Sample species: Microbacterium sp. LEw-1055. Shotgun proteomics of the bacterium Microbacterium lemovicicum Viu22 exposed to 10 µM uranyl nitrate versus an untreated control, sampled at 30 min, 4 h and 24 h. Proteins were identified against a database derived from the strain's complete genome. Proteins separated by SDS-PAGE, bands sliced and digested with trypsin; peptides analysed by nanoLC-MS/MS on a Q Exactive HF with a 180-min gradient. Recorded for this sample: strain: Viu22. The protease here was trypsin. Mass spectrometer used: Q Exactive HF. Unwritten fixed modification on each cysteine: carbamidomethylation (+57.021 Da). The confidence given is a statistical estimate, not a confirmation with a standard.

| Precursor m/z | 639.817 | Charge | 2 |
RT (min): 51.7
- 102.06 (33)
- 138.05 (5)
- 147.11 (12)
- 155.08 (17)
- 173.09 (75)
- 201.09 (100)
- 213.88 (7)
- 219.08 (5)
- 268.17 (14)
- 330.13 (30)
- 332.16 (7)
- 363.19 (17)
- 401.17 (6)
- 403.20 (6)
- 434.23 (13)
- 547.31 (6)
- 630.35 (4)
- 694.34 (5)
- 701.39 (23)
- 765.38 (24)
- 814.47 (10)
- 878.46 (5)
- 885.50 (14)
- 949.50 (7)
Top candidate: AEEAIAM[+15.9949]IASEK
How sure: 0.99
Other contenders: none in contention
PTMs: oxidation on M7
Theoretical neutral mass: 1277.6173 Da
Explained intensity: 87%
Neutral mass: 1277.619 Da
Peak annotations: 102.06 = Imm-E; 147.11 = y(1); 173.09 = a(2); 201.09 = b(2); 219.08 = int. AM[+15.9949]; 330.13 = b(3); 332.16 = int. IAM[+15.9949]; 363.19 = y(3); 401.17 = b(4); 403.20 = int. AIAM[+15.9949]; 434.23 = y(4); 547.31 = y(5); 630.35 = y(6)-CH4SO; 694.34 = y(6); 701.39 = y(7)-CH4SO; 765.38 = y(7); 814.47 = y(8)-CH4SO; 878.46 = y(8); 949.50 = y(9)